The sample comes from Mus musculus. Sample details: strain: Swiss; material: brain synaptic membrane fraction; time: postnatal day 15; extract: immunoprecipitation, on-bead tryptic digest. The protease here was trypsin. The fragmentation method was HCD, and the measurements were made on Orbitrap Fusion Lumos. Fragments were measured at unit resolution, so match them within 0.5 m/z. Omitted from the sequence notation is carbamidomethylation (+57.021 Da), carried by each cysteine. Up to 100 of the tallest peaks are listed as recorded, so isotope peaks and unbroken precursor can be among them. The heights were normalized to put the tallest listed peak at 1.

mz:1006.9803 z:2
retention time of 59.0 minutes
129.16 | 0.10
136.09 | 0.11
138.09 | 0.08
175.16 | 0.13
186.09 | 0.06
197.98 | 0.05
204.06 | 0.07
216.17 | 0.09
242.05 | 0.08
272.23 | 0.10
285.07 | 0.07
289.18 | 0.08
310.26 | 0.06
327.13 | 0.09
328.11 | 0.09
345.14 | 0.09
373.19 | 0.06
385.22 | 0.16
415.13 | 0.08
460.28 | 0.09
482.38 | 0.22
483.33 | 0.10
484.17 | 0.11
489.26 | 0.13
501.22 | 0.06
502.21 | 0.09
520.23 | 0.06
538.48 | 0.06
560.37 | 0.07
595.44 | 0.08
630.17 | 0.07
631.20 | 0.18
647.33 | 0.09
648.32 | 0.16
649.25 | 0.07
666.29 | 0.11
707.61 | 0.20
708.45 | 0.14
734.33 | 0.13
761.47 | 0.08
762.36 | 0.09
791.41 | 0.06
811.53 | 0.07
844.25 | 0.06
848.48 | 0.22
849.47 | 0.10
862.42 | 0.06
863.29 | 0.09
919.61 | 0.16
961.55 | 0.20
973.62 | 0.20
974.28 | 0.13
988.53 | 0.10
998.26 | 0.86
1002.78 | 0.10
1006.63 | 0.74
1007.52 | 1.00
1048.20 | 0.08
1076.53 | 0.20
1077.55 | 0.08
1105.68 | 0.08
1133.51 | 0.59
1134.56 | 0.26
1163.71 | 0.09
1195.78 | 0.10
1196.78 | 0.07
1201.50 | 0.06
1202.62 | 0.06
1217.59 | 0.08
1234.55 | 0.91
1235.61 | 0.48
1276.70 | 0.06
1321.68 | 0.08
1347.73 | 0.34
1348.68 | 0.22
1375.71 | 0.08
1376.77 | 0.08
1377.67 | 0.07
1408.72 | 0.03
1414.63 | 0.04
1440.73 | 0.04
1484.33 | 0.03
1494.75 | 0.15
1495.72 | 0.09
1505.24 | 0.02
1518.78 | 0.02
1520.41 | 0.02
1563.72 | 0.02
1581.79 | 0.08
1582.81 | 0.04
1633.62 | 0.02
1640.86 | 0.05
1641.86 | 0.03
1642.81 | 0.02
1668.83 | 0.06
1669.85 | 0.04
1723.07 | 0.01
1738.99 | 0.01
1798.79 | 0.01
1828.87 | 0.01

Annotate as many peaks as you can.
  175.16 y1 +R
  289.18 y2 +N
  489.26 y4 +SL
  560.37 y5 +A
  647.33 y6 +S
  734.33 y7 +S
  848.48 y8 +N
  961.55 y9 +I
  1076.53 y10 +D
  1133.51 y11 +G
  1234.55 y12 +T
  1347.73 y13 +I
  1494.75 y14 +F
  1581.79 y15 +S
  791.41 y15++
  1668.83 y16 +S
  216.17 b2 +QS
  345.14 b3 +E
  666.29 b6 +SSF
  385.22 y3-NH3
  1217.59 y12-NH3
  1563.72 y15-H2O
  197.98 b2-H2O
  327.13 b3-H2O
  415.13 b4-NH3
  501.22 b5-H2O
  502.21 b5-NH3
  648.32 b6-H2O
  761.47 b7-H2O
  762.36 b7-NH3
  862.42 b8-H2O
  863.29 b8-NH3
  998.26 precursor-H2O++
  849.47 y8 isotope
  1077.55 y10 isotope
  1134.56 y11 isotope
  1235.61 y12 isotope
  1348.68 y13 isotope
  1495.72 y14 isotope
  1582.81 y15 isotope
  1669.85 y16 isotope

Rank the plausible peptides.
QSESSFITGDINSSASLNR
Posterior probability: 99%
Alternative assignments: none in contention